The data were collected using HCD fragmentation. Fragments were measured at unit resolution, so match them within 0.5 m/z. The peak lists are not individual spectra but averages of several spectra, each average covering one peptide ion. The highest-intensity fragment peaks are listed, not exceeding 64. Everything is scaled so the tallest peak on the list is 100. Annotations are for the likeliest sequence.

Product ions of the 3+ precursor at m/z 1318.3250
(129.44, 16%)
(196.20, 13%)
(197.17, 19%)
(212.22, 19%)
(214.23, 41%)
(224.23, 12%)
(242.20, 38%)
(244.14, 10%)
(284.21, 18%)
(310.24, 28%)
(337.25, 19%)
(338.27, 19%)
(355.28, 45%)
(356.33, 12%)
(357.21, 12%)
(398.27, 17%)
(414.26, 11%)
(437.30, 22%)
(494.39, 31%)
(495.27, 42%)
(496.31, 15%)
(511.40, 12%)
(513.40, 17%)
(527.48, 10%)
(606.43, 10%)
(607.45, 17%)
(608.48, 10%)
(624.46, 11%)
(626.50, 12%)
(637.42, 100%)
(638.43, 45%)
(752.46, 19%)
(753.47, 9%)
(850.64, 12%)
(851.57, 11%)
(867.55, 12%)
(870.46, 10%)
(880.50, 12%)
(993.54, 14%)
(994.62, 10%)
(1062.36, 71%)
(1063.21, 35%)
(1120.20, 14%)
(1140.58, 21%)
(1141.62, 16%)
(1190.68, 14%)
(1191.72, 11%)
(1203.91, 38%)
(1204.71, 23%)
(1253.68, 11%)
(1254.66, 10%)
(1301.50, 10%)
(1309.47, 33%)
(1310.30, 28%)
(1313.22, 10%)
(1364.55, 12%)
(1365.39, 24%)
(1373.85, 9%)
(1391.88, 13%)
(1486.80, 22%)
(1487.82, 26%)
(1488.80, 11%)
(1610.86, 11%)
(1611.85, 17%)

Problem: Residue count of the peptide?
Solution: 35 residues in total.

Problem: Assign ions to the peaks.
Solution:
- 310.24: y2 +YK
- 637.42: y5 +PTE
- 880.50: y7 +QD
- 993.54: y8 +I
- 1140.58: y9 +F
- 1253.68: y10 +L
- 1610.86: y13 +GYH
- 1062.36: y18++
- 1203.91: y21++ +PAD
- 1309.47: y23++ +PN
- 242.20: b2 +QI
- 355.28: b3 +L
- 511.40: b5 +VG
- 624.46: b6 +I
- 867.55: b8 +QD
- 224.23: b2-H2O
- 337.25: b3-H2O
- 437.30: b4-NH3
- 494.39: b5-NH3
- 606.43: b6-H2O
- 607.45: b6-NH3
- 1190.68: b11-H2O
- 214.23: a2
- 752.46: b7 or y6
- 356.33: b3 isotope
- 638.43: y5 isotope
- 994.62: y8 isotope
- 1141.62: y9 isotope
- 1254.66: y10 isotope

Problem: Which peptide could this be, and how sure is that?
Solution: QILVGIQDLLDQPNPADPAQTDGYHLFIQDPTEYK
Estimated confidence: 99%

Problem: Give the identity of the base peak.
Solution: The ion observed at m/z 637.42 is y5. It represents the last 5 residues (PTEYK), charge 1+.

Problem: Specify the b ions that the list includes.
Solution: b2, b3, b5, b6 and b8.